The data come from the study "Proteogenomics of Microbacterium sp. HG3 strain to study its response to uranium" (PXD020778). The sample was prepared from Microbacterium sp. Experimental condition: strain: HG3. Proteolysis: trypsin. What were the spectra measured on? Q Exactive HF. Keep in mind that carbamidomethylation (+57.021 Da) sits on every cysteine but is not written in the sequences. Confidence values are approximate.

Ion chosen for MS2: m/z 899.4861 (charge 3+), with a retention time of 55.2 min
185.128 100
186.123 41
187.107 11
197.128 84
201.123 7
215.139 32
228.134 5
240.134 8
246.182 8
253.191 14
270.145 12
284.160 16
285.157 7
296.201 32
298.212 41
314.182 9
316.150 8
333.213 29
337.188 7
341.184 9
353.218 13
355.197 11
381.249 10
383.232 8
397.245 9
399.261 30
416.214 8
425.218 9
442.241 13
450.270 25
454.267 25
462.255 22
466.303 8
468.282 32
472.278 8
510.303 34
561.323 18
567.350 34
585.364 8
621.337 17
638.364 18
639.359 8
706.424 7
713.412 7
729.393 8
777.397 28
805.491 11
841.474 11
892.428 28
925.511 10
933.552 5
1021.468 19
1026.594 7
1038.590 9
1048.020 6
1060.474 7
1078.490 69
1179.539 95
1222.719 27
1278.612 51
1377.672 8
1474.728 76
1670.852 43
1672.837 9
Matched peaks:
| m/z | ion |
|---|---|
| 246.182 | y2 |
| 333.213 | y3 |
| 462.255 | y4 |
| 561.323 | y5 |
| 777.397 | y7 |
| 892.428 | y8 |
| 1021.468 | y9 |
| 1078.490 | y10 |
| 1179.539 | y11 |
| 1278.612 | y12 |
| 1377.672 | y13 |
| 1474.728 | y14 |
| 1670.852 | y16 |
| 185.128 | b2 |
| 298.212 | b3 |
| 399.261 | b4 |
| 585.364 | b6 |
| 713.412 | b7 |
| 841.474 | b9 |
| 1026.594 | b11 |
| 1222.719 | b13 |
| 1060.474 | y10-H2O |
| 1048.020 | y21-NH3 2+ |
| 381.249 | b4-H2O |
| 468.282 | b5-H2O |
| 567.350 | b6-H2O |
| 186.123 | internal GK |
| 187.107 | internal SV |
| 197.128 | internal PV |
| 201.123 | internal VT |
| 215.139 | internal IT |
| 228.134 | internal VQ |
| 285.157 | internal VQG |
| 314.182 | internal GAGK |
| 316.150 | internal SEV |
| 397.245 | internal PVVT |
| 416.214 | internal TSVQ |
| 454.267 | internal PVVTG |
Call: AIITSVQGAGKPVPVVTGQ[Deamidated]DSEVESVK
Confidence in the match: confident
Calculated mass: 2695.4280 Da
Precursor error: +3.1 ppm
Backbone bonds with an ion: 19 of 26
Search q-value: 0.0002
Measured neutral mass: 2695.436 Da
Order not shown by the fragments: A1-I2, S5-V6, G8-A9, G10-K11, P12-V13, S21-E22, V26-K27